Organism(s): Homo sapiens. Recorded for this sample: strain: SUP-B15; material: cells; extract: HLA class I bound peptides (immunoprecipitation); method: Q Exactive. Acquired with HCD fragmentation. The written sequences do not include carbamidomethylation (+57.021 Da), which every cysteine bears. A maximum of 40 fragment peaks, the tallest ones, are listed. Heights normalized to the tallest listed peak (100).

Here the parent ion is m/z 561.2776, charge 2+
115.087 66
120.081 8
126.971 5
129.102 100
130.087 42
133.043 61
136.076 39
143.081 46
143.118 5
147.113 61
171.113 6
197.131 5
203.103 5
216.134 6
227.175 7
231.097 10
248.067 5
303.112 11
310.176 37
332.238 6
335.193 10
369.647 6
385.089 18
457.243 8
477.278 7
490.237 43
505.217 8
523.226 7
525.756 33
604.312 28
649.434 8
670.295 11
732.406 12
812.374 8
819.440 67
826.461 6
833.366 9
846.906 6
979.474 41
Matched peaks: 147.113: y1, 310.176: y2, 457.243: y3, 604.312: y4, 732.406: y5, 819.440: y6, 979.474: y7, 490.237: y7^2, 525.756: y8^2, 143.081: b2, 303.112: b3, 812.374: b7, 129.102: y1-H2O, 130.087: y1-NH3, 115.087: a2, 216.134: int. SK, 120.081: imm(F), 133.043: imm(C(cam)), 136.076: imm(Y)
ID: AACSKFFYK
Confidence: 99%
PTMs: only the fixed ones | Elemental formula: C53H76N12O13S | Calculated monoisotopic mass: 1120.5376 Da | Mass error: +2.8 ppm | Share of listed intensity explained: 83% | Backbone bonds with an ion: 8 of 8 | Protein: Zinc finger protein 131 (ZNF131, P52739) | Observed mass: 1120.541 Da | Order not fixed by the main ion series: none